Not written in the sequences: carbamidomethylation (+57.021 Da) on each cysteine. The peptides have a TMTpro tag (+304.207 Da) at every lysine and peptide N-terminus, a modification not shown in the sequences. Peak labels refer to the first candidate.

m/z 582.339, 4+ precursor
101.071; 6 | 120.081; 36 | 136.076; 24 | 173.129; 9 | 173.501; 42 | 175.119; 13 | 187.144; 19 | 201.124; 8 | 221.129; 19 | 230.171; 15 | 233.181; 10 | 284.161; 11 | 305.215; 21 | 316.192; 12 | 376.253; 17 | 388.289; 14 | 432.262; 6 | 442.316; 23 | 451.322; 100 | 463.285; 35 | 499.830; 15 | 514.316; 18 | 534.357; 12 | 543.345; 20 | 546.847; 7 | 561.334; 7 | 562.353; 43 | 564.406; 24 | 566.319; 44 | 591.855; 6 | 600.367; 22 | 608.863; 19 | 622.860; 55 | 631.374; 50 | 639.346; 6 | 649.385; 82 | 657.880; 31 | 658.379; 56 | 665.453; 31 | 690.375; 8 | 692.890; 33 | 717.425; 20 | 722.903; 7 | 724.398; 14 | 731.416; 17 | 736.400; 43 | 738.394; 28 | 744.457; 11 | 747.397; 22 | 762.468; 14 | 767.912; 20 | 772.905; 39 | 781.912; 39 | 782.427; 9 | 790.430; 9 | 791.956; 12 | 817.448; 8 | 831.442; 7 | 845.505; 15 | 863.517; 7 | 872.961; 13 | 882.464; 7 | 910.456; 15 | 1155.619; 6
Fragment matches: 451.322 = y1 +K, 564.406 = y2 +I, 665.453 = y3 +T, 376.253 = b1 +A, 566.319 = b8(2+), 622.860 = b9(2+) +I, 658.379 = b10(2+) +A, 738.394 = b11(2+) +C, 781.912 = b12(2+) +S, 831.442 = b13(2+) +V, 772.905 = b12-18(2+), 872.961 = b14-18(2+), 305.215 = whole tag
Sequence: ACGVSRPVIACSVTIK
Estimated confidence: very high
Molecular formula: C88[13C]14H178N24[15N]4O28S2
Matched intensity: 34%
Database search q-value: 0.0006
Species: Mus musculus
Order not fixed by the main ion series: C2-V8
Likely co-fragmented peptide: ASVSITFDNSDKK (4+, m/z 581.84): 463.285 = b2, 562.353 = b3, 649.385 = b4, 762.468 = b5, 863.517 = b6

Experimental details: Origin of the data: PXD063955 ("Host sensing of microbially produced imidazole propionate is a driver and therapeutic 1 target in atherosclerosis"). Sample organism: Mus musculus. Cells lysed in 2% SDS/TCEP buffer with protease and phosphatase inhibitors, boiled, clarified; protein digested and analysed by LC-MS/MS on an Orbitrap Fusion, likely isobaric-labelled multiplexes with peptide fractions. The protein sample was treated with trypsin for digestion. MS2 spectra: HCD, acquired on Orbitrap Fusion.